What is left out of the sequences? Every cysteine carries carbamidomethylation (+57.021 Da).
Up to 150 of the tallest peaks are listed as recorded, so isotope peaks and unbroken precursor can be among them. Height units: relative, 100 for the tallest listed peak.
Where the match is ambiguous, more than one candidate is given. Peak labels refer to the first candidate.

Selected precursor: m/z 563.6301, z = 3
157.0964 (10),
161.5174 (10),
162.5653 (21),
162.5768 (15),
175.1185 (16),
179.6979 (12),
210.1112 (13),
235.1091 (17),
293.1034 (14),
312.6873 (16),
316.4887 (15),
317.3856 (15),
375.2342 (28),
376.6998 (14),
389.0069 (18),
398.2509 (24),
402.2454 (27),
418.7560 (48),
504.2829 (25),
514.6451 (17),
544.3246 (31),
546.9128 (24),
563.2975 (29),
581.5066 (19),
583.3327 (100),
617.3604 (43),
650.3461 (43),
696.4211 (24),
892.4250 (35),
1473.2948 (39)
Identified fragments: y1+ +R = 175.1185, y3+ +SL = 375.2342, y4+ +E = 504.2829, y5+ +L = 617.3604, y7+ +CD = 892.4250, b3+ +RQI = 398.2509, b5+ +QG = 583.3327, b6+ +L = 696.4211
Plausible peptides:
1. RQIQGLTCDLESLR 99%
PTMs: only the fixed ones
Molecular formula: C69H121N23O24S
Explained intensity: 39%
Precursor neutral mass: 1687.868 Da

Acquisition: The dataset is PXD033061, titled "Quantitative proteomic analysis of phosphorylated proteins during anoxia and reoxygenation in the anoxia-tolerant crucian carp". The material is from Carassius carassius. Experimental condition: material: brain; extract: phosphopeptides (TiO2 enrichment). The proteins were cleaved with trypsin. Instrument used: Q Exactive.